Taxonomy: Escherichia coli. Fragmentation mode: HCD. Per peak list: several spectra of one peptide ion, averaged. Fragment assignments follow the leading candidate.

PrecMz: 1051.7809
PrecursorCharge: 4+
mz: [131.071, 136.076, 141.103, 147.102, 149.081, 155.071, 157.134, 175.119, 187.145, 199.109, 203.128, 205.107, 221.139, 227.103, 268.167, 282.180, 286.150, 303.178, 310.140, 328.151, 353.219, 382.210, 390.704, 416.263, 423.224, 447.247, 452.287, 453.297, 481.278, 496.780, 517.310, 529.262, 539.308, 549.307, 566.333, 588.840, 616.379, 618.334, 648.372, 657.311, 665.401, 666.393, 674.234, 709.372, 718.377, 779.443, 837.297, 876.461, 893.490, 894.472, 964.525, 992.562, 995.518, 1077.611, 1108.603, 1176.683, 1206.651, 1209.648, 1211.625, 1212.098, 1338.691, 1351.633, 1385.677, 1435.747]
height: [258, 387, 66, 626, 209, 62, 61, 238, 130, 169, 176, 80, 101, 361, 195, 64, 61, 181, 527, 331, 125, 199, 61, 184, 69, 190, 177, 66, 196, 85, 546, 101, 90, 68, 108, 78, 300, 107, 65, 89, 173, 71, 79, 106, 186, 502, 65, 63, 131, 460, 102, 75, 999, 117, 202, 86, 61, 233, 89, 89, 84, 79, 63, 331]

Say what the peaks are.
175.119 = y1, 303.178 = y2, 416.263 = y3, 517.310 = y4, 616.379 = y5, 779.443 = y6, 894.472 = y7, 995.518 = y8, 1108.603 = y9, 1209.648 = y10, 1338.691 = y11, 1435.747 = y12, 718.377 = y12 2+, 282.180 = b3, 353.219 = b4, 452.287 = b5, 566.333 = b6, 665.401 = b7, 964.525 = b10, 1077.611 = b11, 1176.683 = b12, 286.150 = y2-NH3, 876.461 = y7-H2O, 709.372 = y12-H2O 2+, 549.307 = b6-NH3, 648.372 = b7-NH3, 157.134 = a2, 199.109 = internal PE-CO, 227.103 = internal PE, 268.167 = internal PAV, 310.140 = internal PET-H2O, 328.151 = internal PET, 382.210 = internal PAVN, 481.278 = internal PAVNV, 657.311 = internal PETITD, 136.076 = immonium Y, 453.297 = b5 13C, 666.393 = b7 13C

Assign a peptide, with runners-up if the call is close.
{"LAPAVNVGQNLVVDLSTQIFC(+57.02)HNDYPETITDYVTLQR": "99%"}